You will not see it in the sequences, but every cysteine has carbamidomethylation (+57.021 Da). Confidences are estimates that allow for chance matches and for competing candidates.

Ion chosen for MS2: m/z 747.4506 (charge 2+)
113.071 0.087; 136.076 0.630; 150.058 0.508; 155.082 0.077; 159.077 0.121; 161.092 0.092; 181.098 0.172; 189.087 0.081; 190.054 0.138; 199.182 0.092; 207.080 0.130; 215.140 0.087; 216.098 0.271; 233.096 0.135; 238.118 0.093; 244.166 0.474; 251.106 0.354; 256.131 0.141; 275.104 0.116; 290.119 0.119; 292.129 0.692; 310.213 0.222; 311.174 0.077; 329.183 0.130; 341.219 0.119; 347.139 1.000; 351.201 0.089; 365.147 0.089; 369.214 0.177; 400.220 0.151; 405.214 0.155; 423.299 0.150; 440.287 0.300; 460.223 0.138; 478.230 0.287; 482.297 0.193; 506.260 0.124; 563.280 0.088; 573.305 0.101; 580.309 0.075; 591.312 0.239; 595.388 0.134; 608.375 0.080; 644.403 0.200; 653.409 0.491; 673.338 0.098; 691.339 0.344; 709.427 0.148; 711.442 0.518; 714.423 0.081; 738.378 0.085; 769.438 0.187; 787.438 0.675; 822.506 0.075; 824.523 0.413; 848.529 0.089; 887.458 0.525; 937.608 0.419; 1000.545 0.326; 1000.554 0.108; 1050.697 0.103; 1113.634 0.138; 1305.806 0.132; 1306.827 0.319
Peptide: STPGTIILGTIPVPK 0.99
Modified residues: none
Chemical formula: C69H120N16O20
Monoisotopic mass: 1492.8865 Da
Precursor error: +0.1 ppm
Backbone bonds with an ion: 7 of 14
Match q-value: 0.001
Source protein: Cancer-related nucleoside-triphosphatase (NTPCR, Q9BSD7)
Residues: 134-148
Taxon: Homo sapiens
Ions assigned: 244.17 (y2+), 440.29 (y4+), 711.44 (y7+), 824.52 (y8+), 937.61 (y9+), 1050.70 (y10+), 1305.81 (y13+), 653.41 (y13++), 189.09 (b2+), 644.40 (y13-H2O++), 161.09 (a2+), 238.12 (int. TPG-H2O), 256.13 (int. TPG), 310.21 (int. IPV), 369.21 (int. PGTI), 482.30 (int. PGTII)

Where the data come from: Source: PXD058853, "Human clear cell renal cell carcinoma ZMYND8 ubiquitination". Material from Homo sapiens was analysed. Experimental condition: strain: HEK293T; material: cell lysate immunoprecipitate; genotype: overexpression of tagged ZMYND8, ubiquitin and SPOP. Peptides were generated by digestion with trypsin. Instrument of acquisition: LTQ Orbitrap Elite. Peaks come from MaxQuant's processed lists, in which most multiply charged fragments are given as 1+.